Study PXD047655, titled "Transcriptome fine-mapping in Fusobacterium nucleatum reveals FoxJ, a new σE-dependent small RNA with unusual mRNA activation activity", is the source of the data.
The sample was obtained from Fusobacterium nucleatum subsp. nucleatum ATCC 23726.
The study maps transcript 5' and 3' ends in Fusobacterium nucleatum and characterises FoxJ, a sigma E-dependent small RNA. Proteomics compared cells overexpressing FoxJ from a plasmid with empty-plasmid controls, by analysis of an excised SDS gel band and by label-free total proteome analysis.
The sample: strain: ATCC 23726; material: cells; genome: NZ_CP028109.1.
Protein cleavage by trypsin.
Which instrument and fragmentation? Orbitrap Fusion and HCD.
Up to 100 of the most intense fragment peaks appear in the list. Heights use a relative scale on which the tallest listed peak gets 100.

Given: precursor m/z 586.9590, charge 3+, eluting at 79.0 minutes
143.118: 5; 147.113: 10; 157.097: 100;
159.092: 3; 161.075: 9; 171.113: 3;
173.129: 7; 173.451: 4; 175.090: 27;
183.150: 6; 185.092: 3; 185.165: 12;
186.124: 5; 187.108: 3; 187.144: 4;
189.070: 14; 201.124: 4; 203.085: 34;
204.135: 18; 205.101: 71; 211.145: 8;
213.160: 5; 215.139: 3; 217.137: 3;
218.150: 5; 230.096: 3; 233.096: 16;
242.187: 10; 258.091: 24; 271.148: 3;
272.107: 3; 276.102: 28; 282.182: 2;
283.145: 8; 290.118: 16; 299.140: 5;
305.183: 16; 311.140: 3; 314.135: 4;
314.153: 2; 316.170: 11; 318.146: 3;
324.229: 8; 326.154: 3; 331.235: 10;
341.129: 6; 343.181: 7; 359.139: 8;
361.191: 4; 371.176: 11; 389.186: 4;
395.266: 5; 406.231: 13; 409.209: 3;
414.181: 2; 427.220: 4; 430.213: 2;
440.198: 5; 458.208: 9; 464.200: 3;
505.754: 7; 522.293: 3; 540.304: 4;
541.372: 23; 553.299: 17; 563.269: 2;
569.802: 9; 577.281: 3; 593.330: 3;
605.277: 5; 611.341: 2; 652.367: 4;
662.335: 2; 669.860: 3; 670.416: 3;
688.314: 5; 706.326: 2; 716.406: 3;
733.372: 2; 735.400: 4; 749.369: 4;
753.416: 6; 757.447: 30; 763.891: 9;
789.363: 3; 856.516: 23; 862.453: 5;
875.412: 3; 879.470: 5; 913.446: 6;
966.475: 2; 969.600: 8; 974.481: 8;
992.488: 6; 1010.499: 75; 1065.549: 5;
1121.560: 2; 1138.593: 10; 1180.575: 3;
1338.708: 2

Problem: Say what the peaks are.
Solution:
y1	147.11
y2	204.14
y3	305.18
y4	406.23
y5	553.30
y6	652.37
y7	753.42
y8	913.45
y9	1010.50
y9++	505.75
y10	1138.59
y10++	569.80
y12	1338.71
y12++	669.86
y14++	763.89
b2	233.10
b3	290.12
b7	749.37
y2-H2O	186.12
y2-NH3	187.11
y7-H2O	735.40
y9-H2O	992.49
y10-NH3	1121.56
b3-H2O	272.11
a2	205.10
internal-GMS-H2O	258.09
internal-GMS	276.10
internal-PC[Carbamidomethyl]T-H2O	341.13
internal-PC[Carbamidomethyl]T	359.14
internal-GMSL	389.19
internal-PC[Carbamidomethyl]TV	458.21
internal-PC[Carbamidomethyl]TVF	605.28
internal-PC[Carbamidomethyl]TVFT	706.33

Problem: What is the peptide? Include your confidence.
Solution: TMGMSLKPC[Carbamidomethyl]TVFTTGK
Match confidence: 99%
Further peaks fit a co-eluting peptide: AMIVSEPILAK (2+, m/z 586.34): b2 203.09, y2 218.15, b3 316.17, y3 331.24, y5 541.37, y6 670.42, y7 757.45, y8 856.52, y9 969.60